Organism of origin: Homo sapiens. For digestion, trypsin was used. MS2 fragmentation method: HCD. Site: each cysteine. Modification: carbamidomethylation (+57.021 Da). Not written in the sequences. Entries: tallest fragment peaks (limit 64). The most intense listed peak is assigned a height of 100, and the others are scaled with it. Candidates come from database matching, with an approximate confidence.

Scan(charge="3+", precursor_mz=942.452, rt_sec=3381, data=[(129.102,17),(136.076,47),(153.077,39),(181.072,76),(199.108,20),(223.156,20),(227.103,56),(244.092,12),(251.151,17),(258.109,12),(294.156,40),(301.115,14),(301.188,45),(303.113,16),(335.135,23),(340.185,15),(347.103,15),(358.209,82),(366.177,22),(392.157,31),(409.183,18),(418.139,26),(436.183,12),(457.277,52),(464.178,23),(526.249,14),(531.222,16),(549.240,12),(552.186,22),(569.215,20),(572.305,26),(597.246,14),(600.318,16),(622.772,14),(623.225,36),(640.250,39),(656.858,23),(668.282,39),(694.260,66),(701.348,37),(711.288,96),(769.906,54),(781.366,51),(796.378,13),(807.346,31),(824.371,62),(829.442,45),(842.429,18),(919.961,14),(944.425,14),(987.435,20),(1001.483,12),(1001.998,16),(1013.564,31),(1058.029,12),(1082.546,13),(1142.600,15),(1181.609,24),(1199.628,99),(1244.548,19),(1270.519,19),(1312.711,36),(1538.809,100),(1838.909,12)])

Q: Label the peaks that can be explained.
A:
301.19 y3 +PGK
358.21 y4 +G
457.28 y5 +V
572.31 y6 +D
701.35 y7 +E
829.44 y8 +K
1013.56 y10 +AL
1142.60 y11 +E
1199.63 y12 +G
600.32 y12++
1312.71 y13 +I
656.86 y13++
1538.81 y15 +PE
769.91 y15++
1838.91 y18 +GNE
919.96 y18++
1001.48 y19++ +Y
1058.03 y20++ +I
181.07 b1 +[Carbamyl]-H
294.16 b2 +I
409.18 b3 +D
569.22 b4 +C
640.25 b5 +A
711.29 b6 +A
824.37 b7 +I
987.44 b8 +Y
129.10 y1-H2O
1181.61 y12-H2O
1270.52 b11-NH3
153.08 a1
796.38 a7
199.11 int EP-CO
227.10 int EP
244.09 int NE
258.11 int GEA
301.12 int GNE
303.11 int CAA
335.14 int YGN
340.19 int PEI
347.10 int DCA
418.14 int DCAA
464.18 int YGNE
526.25 int PEIGE
136.08 imm(Y)

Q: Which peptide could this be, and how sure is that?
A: [Carbamyl]-HIDCAAIYGNEPEIGEALKEDVGPGK
Estimated probability: 0.99